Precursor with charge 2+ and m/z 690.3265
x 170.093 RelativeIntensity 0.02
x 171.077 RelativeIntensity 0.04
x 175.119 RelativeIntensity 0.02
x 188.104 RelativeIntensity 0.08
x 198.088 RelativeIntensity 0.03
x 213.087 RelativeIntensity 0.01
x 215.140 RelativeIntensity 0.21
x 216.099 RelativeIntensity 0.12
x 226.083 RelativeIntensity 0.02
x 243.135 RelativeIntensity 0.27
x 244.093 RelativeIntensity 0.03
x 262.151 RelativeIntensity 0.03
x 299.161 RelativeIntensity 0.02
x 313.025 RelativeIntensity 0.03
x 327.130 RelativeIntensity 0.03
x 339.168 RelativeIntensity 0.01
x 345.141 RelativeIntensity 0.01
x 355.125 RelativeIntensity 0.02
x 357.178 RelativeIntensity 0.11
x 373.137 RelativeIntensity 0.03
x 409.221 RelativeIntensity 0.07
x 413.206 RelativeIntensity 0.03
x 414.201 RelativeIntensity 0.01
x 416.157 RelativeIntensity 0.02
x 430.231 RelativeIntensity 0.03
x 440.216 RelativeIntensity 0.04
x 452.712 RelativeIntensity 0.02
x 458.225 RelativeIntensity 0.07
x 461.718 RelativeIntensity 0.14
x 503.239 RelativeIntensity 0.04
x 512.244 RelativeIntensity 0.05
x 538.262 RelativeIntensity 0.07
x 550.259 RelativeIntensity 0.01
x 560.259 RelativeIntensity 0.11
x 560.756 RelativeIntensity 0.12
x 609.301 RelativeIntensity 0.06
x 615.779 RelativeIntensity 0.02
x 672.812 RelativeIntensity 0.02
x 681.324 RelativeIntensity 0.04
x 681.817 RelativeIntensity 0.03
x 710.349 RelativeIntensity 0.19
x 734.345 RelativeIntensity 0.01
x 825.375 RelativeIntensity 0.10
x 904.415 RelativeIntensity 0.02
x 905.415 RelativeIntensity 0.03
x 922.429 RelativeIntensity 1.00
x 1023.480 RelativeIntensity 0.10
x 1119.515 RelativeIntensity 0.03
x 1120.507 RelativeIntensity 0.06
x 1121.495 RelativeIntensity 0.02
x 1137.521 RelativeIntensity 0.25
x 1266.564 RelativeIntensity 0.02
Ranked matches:
1. LENTPDTAEFSR (very high, 99%)
Bond coverage: 11 of 11 | Organism: Homo sapiens
Peak annotations: 175.12 y1 +R, 262.15 y2 +S, 409.22 y3 +F, 538.26 y4 +E, 609.30 y5 +A, 710.35 y6 +T, 825.38 y7 +D, 922.43 y8 +P, 461.72 y8²⁺, 1023.48 y9 +T, 512.24 y9²⁺, 1137.52 y10 +N, 1266.56 y11 +E, 243.14 b2 +LE, 357.18 b3 +N, 458.23 b4 +T, 904.42 y8-H2O, 452.71 y8-H2O²⁺, 503.24 y9-H2O²⁺, 1119.52 y10-H2O, 560.26 y10-H2O²⁺, 560.76 y10-NH3²⁺, 339.17 b3-H2O, 440.22 b4-H2O, 215.14 a2, 430.23 a4, 681.32 precursor-H2O²⁺, 681.82 precursor-NH3²⁺, 188.10 internal-NT-CO, 198.09 internal-NT-H2O, 213.09 internal-PD, 216.10 internal-NT, 226.08 internal-EN-H2O, 244.09 internal-EN, 327.13 internal-ENT-H2O, 345.14 internal-ENT

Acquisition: Origin (species): Homo sapiens. Fragmentation was done with HCD.